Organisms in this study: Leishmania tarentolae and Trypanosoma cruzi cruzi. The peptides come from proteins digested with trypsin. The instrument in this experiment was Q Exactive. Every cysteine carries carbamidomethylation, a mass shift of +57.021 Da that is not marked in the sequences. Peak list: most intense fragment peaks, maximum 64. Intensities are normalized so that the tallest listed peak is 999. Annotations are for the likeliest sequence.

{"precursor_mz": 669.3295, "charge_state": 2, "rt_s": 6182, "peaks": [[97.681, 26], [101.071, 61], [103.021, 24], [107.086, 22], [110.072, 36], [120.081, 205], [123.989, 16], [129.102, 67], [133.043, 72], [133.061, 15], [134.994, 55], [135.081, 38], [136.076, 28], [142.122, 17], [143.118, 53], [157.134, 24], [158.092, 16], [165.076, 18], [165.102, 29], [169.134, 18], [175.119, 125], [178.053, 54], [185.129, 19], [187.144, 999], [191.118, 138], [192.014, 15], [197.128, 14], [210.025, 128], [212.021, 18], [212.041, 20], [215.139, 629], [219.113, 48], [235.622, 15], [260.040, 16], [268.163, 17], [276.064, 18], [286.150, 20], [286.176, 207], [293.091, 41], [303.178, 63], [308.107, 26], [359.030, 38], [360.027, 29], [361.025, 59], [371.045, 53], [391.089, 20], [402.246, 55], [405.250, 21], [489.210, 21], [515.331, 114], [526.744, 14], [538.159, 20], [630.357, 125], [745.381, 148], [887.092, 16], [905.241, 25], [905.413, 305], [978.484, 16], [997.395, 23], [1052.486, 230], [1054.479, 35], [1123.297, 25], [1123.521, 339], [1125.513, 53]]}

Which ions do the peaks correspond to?
y1 at 175.119; y2 at 303.178; y3 at 402.246; y4 at 515.331; y5 at 630.357; y6 at 745.381; y7 at 905.413; y8 at 1052.486; y8++ at 526.744; y9 at 1123.521; b2 at 215.139; b3 at 286.176; y1-NH3 at 158.092; y2-NH3 at 286.150; b2-H2O at 197.128; b3-H2O at 268.163; a2 at 187.144; int(LA-CO) at 157.134; int(LA) at 185.129; int(AF-CO) at 191.118; int(AF) at 219.113; int(CD) at 276.064; int(FC) at 308.107; int(CDD) at 391.089; int(FCDD) at 538.159; immonium Q at 101.071; immonium F at 120.081; immonium C(cam) at 133.043

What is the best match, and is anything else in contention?
1. TLAFCDDLVQR (99%)

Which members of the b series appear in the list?
b2 and b3.

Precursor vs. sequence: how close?
By calculation the m/z is 669.3295, which means an error of -0.1 ppm.

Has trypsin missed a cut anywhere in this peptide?
No, none.